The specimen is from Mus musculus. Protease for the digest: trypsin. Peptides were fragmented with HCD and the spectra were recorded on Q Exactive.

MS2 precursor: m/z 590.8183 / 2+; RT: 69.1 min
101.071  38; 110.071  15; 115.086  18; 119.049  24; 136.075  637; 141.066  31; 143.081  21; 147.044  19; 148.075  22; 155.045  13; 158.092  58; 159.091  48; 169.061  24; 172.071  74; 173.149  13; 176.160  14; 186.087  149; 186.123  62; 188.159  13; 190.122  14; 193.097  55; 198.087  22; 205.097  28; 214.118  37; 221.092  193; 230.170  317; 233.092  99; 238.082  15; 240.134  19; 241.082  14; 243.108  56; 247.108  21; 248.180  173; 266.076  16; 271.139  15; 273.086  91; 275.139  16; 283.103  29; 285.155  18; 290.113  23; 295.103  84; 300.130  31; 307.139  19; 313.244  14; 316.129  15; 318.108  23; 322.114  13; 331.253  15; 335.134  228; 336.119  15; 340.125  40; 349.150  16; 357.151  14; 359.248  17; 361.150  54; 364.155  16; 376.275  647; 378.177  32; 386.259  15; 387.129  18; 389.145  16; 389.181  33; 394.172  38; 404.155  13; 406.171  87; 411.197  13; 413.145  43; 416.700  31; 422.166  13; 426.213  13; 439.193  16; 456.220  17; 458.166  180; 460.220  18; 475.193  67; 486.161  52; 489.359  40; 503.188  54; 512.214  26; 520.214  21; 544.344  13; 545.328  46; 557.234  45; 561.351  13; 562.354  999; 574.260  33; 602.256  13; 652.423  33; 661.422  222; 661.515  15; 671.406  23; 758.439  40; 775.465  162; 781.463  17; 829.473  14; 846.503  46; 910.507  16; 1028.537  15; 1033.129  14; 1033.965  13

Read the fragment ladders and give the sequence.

The neutral mass is 1179.622 Da for the 2+ precursor at m/z 590.8183.

y ions in order from the C-terminus, measured from water plus a proton (19.018):
y1 376.275: +357.257 = K(+229.16)
y2 562.354: +186.079 = W
y3 661.422: +99.068 = V
y4 775.465: +114.043 = N
y5 846.503: +71.038 = A
From the last y ion up to MH+: 334.13 = an unassigned stretch

b ladder as read from the N-terminus, with a proton (1.007) as the base:
b2 221.092: +220.085 = possibly G + Y
b3 335.134: +114.042 = N
b4 406.171: +71.037 = A
b5 520.214: +114.043 = N
From the last b ion up to MH+ less water: 642.40 = an unassigned stretch

What the steps support is [220.085 Da]NANVWK(+229.16); they leave the rest open.

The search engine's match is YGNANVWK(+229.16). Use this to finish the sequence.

220.085: YG, 220.085 by calculation
Calculated mass 1179.624 Da; observed 1179.622 Da.

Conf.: 0.99
Ions assigned:
m/z 136.075: immonium Y
m/z 158.092: int(NA-CO)
m/z 159.091: immonium W
m/z 172.071: int(GN)
m/z 186.087: int(NA)
m/z 186.123: int(NV-CO)
m/z 193.097: a2
m/z 214.118: int(NV)
m/z 221.092: b2
m/z 230.170: intact tag
m/z 243.108: int(GNA)
m/z 285.155: int(ANV)
m/z 300.130: int(NAN)
m/z 307.139: a3
m/z 318.108: b3-NH3
m/z 335.134: b3
m/z 357.151: int(GNAN)
m/z 359.248: y1-NH3
m/z 376.275: y1
m/z 378.177: a4
m/z 389.145: b4-NH3
m/z 406.171: b4
m/z 503.188: b5-NH3
m/z 520.214: b5
m/z 544.344: y2-H2O
m/z 545.328: y2-NH3
m/z 562.354: y2
m/z 602.256: b6-NH3
m/z 661.422: y3
m/z 758.439: y4-NH3
m/z 775.465: y4
m/z 829.473: y5-NH3
m/z 846.503: y5